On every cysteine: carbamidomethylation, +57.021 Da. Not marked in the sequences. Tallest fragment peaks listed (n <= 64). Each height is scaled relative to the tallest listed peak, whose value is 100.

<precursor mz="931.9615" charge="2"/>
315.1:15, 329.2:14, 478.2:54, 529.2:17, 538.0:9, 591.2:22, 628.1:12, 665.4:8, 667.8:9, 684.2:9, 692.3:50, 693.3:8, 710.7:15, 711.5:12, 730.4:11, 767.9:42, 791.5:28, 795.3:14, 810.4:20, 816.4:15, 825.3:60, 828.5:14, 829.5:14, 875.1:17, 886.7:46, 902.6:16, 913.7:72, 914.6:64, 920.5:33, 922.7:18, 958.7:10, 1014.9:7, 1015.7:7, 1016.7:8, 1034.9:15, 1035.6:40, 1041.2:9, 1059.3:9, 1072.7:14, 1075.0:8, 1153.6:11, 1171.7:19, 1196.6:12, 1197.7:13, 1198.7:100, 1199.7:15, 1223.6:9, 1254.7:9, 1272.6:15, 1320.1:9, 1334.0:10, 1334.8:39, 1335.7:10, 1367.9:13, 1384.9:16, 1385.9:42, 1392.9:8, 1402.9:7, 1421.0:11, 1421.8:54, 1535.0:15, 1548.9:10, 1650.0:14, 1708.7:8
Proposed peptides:
- NVDLSK[Label:13C(6)15N(2)]YDEVTIYCK[Label:13C(6)15N(2)] (confident)
Mods: a heavy SILAC label on K6 and a heavy SILAC label on K15 | Chemical formula: C69[13C]12H127N15[15N]4O28S | Theoretical neutral mass: 1861.9103 Da | Protein: Uncharacterized protein (NWMN_0677, A0A0H3K7H0) | Observed mass: 1861.908 Da | Order not shown by the fragments: none
Annotation:
315.1,y2
478.2,y3
591.2,y4
692.3,y5
791.5,y6
920.5,y7
1035.6,y8
1198.7,y9
1334.8,y10
667.8,y10++
1421.8,y11
1535.0,y12
767.9,y12++
1650.0,y13
825.3,y13++
875.1,y14++
329.2,b3
529.2,b5
665.4,b6
828.5,b7
1072.7,b9
1171.7,b10
1272.6,b11
1385.9,b12
1548.9,b13
1708.7,b14
902.6,y7-H2O
810.4,b7-H2O
1153.6,b10-H2O
1254.7,b11-H2O
693.3,y5 isotope
1199.7,y9 isotope
1335.7,y10 isotope

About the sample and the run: The material is from Staphylococcus aureus subsp. aureus str. Newman. Sample conditions: strain: Newman; material: cells; medium: chemically defined medium without methionine; treatment: methionine addition after methionine deprivation; dose: 10 mM methionine. Digestion of the proteins employed trypsin. Fragment tolerance: 0.5 m/z.